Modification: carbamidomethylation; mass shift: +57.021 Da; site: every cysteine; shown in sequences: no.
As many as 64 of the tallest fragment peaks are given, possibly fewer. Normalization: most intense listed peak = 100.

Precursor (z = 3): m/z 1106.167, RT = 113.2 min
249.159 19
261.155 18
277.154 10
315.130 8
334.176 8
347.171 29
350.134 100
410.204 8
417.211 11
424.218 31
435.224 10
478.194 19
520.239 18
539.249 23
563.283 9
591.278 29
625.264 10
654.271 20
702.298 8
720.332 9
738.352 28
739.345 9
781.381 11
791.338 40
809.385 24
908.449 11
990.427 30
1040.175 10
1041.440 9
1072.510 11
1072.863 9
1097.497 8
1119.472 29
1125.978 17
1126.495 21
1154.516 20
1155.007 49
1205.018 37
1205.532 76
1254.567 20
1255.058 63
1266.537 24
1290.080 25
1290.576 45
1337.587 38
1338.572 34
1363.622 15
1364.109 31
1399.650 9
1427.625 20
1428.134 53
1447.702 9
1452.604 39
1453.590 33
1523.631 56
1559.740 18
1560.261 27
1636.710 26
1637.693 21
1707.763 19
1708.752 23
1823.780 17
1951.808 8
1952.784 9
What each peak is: 261.16 = y2 +NK | 424.22 = y3 +Y | 539.25 = y4 +D | 654.27 = y5 +D | 791.34 = y6 +H | 990.43 = y8 +AQ | 1119.47 = y9 +E | 1266.54 = y10 +F | 1337.59 = y11 +A | 1452.60 = y12 +D | 1523.63 = y13 +A | 1636.71 = y14 +L | 1707.76 = y15 +A | 1951.81 = y17 +ED | 1097.50 = y19++ +LE | 1125.98 = y20++ +G | 1154.52 = y21++ +G | 1205.02 = y22++ +T | 1254.57 = y23++ +V | 1290.08 = y24++ +A | 1363.62 = y25++ +F | 1427.63 = y27++ +GA | 350.13 = b3 +ADY | 520.24 = b5 +IG | 591.28 = b6 +A | 738.35 = b7 +F | 809.39 = b8 +A | 908.45 = b9 +V | 625.26 = y10-NH3++ | 720.33 = b7-H2O | 563.28 = a6 | 249.16 = int(YI-CO) | 277.15 = int(YI) | 334.18 = int(YIG) | 347.17 = int(GAFA) | 1155.01 = y21++ 13C | 1290.58 = y24++ 13C | 1428.13 = y27++ 13C | 1708.75 = y15 13C
Proposed sequence: ADYIGAFAVTGGLEEDALADAFEAQHDDYNK [high, 99%]
Bonds covered: 24 of 30
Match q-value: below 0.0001
From protein: Methionine synthase (metH, P13009)
Observed mass: 3315.479 Da

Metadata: Sample organism: Escherichia coli. Benchmark for protein-based stable isotope probing (Protein-SIP) algorithms. Escherichia coli was grown to near-complete labeling on M9 glucose in which 1% or 10% of the glucose was single-carbon (13C2) or fully labeled (13C1-6) 13C glucose, in triplicate cultures. Labeled cells were then mixed with unlabeled cells at fixed ratios (50% to 99% unlabeled) to test quantification of partial labeling. SDT lysis at 95 °C, FASP tryptic digestion; 400 ng peptides on a C18 precolumn and 50 cm PepMap C18 EASY-Spray column, 140 min gradient, Q Exactive Plus, MS1 resolution 70,000. Conditions of this sample: strain: K-12; material: cell pellet; medium: M9 minimal medium with glucose. Proteolytic enzyme: trypsin. Spectra were recorded on Q Exactive Plus using HCD fragmentation.